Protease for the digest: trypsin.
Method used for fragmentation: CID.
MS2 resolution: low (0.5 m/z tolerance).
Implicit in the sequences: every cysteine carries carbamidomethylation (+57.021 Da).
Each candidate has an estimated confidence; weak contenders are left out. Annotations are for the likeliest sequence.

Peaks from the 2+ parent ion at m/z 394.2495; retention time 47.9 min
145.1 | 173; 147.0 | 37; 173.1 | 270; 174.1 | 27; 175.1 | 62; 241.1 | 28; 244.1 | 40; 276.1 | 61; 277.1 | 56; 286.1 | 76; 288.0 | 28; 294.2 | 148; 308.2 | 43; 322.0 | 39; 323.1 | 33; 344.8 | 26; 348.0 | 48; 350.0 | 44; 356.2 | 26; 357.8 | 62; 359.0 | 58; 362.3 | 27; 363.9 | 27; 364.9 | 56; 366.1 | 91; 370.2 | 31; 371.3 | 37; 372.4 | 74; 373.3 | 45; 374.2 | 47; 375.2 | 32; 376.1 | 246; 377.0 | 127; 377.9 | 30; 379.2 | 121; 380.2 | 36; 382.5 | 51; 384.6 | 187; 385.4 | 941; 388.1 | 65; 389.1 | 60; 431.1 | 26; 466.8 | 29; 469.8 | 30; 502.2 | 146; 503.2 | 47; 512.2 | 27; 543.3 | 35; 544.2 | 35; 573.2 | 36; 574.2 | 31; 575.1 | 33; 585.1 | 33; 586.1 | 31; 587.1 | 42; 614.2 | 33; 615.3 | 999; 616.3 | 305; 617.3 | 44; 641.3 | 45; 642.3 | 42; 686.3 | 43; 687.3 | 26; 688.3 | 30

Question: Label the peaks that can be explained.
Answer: 147.0 (y1) | 276.1 (y2) | 502.2 (y4) | 615.3 (y5) | 686.3 (y6) | 173.1 (b2) | 286.1 (b3) | 512.2 (b5) | 641.3 (b6) | 145.1 (a2) | 385.4 (p-H2O 2+) | 503.2 (y4 iso1) | 616.3 (y5 iso1)

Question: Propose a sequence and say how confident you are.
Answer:
1) TALLLEK (high)

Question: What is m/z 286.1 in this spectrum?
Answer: Identity of m/z 286.1: b3 - the first 3 residues (TAL), charge 1+.

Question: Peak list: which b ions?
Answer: b2, b3, b5 and b6.

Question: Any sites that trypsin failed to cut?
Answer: Count: 0.

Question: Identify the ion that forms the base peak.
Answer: That peak, m/z 615.3, is y5: the last 5 residues (LLLEK), charge 1+.